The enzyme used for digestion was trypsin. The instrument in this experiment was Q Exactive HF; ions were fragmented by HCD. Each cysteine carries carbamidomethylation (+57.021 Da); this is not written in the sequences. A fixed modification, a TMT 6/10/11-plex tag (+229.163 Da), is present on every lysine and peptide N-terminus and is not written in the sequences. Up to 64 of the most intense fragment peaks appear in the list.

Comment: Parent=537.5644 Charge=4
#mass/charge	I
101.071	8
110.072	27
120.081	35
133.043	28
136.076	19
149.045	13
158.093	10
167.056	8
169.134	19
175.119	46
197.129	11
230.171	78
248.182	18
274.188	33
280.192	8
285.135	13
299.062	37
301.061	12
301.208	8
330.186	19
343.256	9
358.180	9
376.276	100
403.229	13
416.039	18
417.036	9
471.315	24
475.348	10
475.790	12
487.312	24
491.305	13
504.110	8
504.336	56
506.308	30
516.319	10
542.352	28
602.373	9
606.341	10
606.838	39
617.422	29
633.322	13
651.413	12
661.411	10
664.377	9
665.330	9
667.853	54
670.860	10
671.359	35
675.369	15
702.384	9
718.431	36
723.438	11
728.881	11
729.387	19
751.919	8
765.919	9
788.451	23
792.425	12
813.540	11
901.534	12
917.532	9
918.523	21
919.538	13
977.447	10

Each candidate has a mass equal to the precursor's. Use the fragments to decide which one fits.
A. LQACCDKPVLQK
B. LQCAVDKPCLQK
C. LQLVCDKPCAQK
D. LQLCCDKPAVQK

It is A, LQACCDKPVLQK. For the b and y ions, the match counts are 12 for A, 9 for B, 4 for C and 4 for D.

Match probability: 0.99
Peak labels:
- 376.276: y1
- 504.336: y2
- 617.422: y3
- 813.540: y5
- 723.438: y8^2
- 343.256: b1
- 471.315: b2
- 542.352: b3
- 702.384: b4
- 977.447: b6
- 667.853: b7^2
- 765.919: b9^2
- 487.312: y2-NH3
- 633.322: int CDK
- 101.071: immonium Q
- 133.043: immonium C(cam)
- 230.171: cleaved tag